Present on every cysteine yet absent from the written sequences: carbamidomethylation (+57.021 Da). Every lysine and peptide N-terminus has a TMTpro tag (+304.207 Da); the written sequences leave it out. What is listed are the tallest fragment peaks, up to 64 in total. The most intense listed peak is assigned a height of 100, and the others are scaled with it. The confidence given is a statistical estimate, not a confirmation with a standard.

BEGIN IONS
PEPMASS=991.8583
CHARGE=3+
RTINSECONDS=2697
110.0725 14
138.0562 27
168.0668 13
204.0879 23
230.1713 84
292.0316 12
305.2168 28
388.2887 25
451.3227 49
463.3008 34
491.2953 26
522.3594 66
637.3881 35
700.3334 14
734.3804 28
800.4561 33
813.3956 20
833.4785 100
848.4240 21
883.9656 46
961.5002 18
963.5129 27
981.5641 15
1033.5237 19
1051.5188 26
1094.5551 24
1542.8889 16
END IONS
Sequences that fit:
- WQDNIKEEDIMYYDAK, firm, 99%
Theoretical neutral mass: 2972.5411 Da
Mass error: +4.0 ppm
Matched intensity: 52%
Backbone bonds with an ion: 11 of 15
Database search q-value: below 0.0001
Protein match: Voltage-dependent calcium channel subunit alpha-2/delta-2 (Cacna2d2, Q6PHS9)
Residues: 153-168
Organism: Mus musculus
Measured neutral mass: 2972.553 Da
Order taken from the database: Q2-D3, K6-D9
Labelled peaks: 305.2168 intact tag, 451.3227 y1, 463.3008 a1, 491.2953 b1, 522.3594 y2, 637.3881 y3, 734.3804 b3, 800.4561 y4, 848.4240 b4, 883.9656 b9^2+, 961.5002 b5, 963.5129 y5, 1094.5551 y6

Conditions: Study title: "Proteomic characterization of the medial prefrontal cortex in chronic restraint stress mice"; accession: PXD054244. Organism(s): Mus musculus. Sample details: material: medial prefrontal cortex. Cleaved with trypsin. Source instrument: Orbitrap Fusion Lumos.